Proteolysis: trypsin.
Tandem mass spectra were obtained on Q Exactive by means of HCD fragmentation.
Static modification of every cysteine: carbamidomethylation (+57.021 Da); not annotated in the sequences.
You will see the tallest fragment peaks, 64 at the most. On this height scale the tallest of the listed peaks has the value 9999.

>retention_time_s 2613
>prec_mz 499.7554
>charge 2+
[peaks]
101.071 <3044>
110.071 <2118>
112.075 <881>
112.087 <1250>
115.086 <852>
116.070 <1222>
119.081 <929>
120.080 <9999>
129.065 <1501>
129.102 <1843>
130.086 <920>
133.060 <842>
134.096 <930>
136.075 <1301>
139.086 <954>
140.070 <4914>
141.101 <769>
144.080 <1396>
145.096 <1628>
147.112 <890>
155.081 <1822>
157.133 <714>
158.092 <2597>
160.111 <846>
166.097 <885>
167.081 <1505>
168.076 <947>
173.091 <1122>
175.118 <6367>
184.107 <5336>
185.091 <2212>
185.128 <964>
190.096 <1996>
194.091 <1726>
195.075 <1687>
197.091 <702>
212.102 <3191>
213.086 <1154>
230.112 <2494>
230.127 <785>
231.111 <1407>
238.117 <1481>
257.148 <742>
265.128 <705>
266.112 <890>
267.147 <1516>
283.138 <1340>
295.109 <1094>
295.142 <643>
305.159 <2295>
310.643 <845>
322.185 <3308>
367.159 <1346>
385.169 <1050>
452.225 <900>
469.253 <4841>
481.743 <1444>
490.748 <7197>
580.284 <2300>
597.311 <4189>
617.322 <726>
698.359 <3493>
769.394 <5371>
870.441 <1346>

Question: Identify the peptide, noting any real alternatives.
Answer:
1. QTATQFFR: 99%

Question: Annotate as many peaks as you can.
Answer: 101.071 -> a1+ | 112.087 -> imm. R-NH3 | 120.080 -> imm. F | 145.096 -> TA-CO internal | 155.081 -> TA-H2O internal | 158.092 -> y1-NH3+ | 173.091 -> TA internal | 175.118 -> y1+ | 212.102 -> b2-H2O+ | 213.086 -> b2-NH3+ | 230.112 -> b2+ | 267.147 -> FF-CO internal | 283.138 -> b3-H2O+ | 295.142 -> FF internal | 305.159 -> y2-NH3+ | 322.185 -> y2+ | 385.169 -> b4-NH3+ | 452.225 -> y3-NH3+ | 469.253 -> y3+ | 490.748 -> p-H2O++ | 580.284 -> y4-NH3+ | 597.311 -> y4+ | 698.359 -> y5+ | 769.394 -> y6+ | 870.441 -> y7+

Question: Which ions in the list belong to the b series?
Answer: b2.